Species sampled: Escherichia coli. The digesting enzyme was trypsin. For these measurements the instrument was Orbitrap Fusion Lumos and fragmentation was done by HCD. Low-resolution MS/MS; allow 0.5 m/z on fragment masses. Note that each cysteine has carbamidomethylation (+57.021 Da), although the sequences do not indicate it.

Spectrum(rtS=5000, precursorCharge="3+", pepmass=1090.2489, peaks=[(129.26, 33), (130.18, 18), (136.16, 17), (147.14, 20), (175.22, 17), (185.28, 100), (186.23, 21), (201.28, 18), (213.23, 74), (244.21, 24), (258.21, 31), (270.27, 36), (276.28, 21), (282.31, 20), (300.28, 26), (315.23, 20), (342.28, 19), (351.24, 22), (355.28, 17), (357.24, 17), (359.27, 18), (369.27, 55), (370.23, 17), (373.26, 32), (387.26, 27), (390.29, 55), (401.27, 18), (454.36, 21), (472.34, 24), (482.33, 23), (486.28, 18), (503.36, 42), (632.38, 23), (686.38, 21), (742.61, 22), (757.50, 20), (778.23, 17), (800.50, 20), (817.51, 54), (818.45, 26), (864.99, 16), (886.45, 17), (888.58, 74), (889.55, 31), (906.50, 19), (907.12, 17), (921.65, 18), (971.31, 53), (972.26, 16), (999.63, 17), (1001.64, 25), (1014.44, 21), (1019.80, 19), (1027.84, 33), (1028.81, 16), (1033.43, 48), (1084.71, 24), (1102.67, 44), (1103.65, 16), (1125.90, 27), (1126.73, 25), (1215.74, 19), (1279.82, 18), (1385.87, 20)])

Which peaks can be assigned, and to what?
185.28 a2
888.58 y8
213.23 b2
369.27 b4-18
390.29 y3
817.51 y7
971.31 b18(2+)
1102.67 y10
503.36 y4
1027.84 b19(2+)
129.26 y1-18
373.26 y3-17
258.21 y2-18
889.55 y8 isotope
387.26 b4
1125.90 b21-18(2+)
818.45 y7 isotope
300.28 b3
1001.64 y9
632.38 y5
482.33 b5-18
686.38 b7
276.28 y2
800.50 y7-17
282.31 b3-18
147.14 y1
1215.74 y11
906.50 b17(2+)
359.27 a4
370.23 b4-18 isotope
1103.65 y10 isotope

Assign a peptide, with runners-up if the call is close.
VLSSIADKLQAGERDLDEIITIAGQELNEK
Confidence in the match: almost certain

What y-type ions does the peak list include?
y1, y2, y3, y4, y5, y7, y8, y9, y10 and y11.

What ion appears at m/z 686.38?
m/z 686.38 is due to b7, that is, the first 7 residues (VLSSIAD), charge 1+.

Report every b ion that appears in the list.
b2, b3, b4, b7, b17, b18 and b19.